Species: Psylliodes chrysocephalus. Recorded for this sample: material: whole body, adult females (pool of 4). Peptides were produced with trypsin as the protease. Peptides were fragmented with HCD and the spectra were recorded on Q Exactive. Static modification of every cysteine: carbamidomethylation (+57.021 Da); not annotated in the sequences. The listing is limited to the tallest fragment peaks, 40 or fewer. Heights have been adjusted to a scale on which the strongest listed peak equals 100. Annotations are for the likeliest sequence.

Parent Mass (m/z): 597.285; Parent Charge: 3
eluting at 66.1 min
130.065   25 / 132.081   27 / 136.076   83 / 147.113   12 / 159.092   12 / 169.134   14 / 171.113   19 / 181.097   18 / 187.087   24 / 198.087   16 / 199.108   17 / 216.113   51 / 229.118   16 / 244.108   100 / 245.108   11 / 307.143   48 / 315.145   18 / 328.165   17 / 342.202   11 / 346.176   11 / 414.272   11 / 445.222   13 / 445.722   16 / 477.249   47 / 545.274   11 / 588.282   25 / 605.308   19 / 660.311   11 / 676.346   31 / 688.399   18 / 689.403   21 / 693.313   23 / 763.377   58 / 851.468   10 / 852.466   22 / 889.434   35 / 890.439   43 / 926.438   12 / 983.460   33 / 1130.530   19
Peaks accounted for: 147.11 y1 +K; 307.14 y2 +C; 477.25 y4 +GL; 605.31 y5 +Q; 676.35 y6 +A; 763.38 y7 +S; 926.44 y8 +Y; 983.46 y9 +G; 1130.53 y10 +F; 244.11 b2 +GW; 315.15 b3 +A; 660.31 b6 +PTF; 588.28 y5-NH3; 216.11 a2; 171.11 internal GL; 181.10 internal PT-H2O; 199.11 internal PT; 328.17 internal PTF-H2O; 346.18 internal PTF; 136.08 Imm-Y; 159.09 Imm-W
Proposed peptide: GWAPTFFGYSAQGLCK
Certainty: near certain, 99%
Modified residues: only the fixed ones
Calculated monoisotopic mass: 1788.8294 Da
Explained intensity: 64%
Order not shown by the fragments: G1-W2, P4-F6, G13-L14